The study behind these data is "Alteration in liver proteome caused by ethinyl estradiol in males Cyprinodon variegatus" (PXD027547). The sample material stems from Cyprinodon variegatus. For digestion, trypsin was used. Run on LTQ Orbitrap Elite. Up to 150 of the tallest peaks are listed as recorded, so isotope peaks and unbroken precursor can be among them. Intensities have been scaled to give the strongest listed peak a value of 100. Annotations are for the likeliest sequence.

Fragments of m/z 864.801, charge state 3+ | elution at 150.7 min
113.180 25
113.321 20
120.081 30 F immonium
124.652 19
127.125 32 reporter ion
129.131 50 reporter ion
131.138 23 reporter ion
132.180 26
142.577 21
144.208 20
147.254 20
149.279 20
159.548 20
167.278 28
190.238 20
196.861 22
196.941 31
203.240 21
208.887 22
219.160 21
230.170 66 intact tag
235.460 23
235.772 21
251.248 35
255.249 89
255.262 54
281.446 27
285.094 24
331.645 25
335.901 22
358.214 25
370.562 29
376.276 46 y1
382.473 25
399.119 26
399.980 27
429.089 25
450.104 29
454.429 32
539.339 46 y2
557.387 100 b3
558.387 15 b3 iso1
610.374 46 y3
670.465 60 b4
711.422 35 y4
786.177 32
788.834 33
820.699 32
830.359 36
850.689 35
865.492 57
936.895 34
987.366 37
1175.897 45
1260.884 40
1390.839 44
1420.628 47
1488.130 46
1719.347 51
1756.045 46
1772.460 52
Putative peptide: [+229.1629]-TIIITC[+57.0215]SFTPGSC[+57.0215]TLTAYK[+229.1629]
Confidence in the match: 0.90
Modifications: a TMT 6/10/11-plex tag on the N-terminus, carbamidomethylation on C6, carbamidomethylation on C13 and a TMT 6/10/11-plex tag on K19
Elemental formula: C110[13C]8H192N24[15N]2O34S2
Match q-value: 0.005
Protein match: MPN domain-containing protein (A0A3Q2DZP2)
Protein's organism: Cyprinodon variegatus
Order not fixed by the main ion series: T1-I3, T5-L15